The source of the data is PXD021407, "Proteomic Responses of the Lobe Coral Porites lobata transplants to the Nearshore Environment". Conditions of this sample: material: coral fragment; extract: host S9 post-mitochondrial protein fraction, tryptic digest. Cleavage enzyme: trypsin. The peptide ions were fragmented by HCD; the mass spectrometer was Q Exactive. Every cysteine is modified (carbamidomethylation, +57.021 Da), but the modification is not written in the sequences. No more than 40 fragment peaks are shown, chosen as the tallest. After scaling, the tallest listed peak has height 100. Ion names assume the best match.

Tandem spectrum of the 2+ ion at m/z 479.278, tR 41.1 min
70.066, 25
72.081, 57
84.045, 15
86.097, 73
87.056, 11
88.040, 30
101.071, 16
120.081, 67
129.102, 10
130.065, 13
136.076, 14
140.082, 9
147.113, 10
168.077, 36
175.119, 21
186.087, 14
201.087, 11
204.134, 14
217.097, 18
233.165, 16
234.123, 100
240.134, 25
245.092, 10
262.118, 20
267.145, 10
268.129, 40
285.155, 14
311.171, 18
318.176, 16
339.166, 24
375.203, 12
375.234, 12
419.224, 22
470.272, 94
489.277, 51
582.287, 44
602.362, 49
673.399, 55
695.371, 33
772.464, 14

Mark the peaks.
175.12 -> y1, 375.23 -> y3, 489.28 -> y4, 602.36 -> y5, 673.40 -> y6, 772.46 -> y7, 186.09 -> b2, 285.16 -> b3, 168.08 -> b2-H2O, 267.15 -> b3-H2O, 268.13 -> b3-NH3, 339.17 -> b4-NH3, 101.07 -> a1, 470.27 -> p-H2O++, 72.08 -> V immonium, 84.05 -> Q-NH3 immonium, 86.10 -> L/I immonium, 87.06 -> N immonium

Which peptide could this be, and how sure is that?
QGVALNSLR [99%]
Apparently also in the isolation window: NFLYTNGK (2+), giving 147.11 -> y1, 204.13 -> y2, 262.12 -> b2, 318.18 -> y3, 375.20 -> b3, 419.22 -> y4, 582.29 -> y5, 695.37 -> y6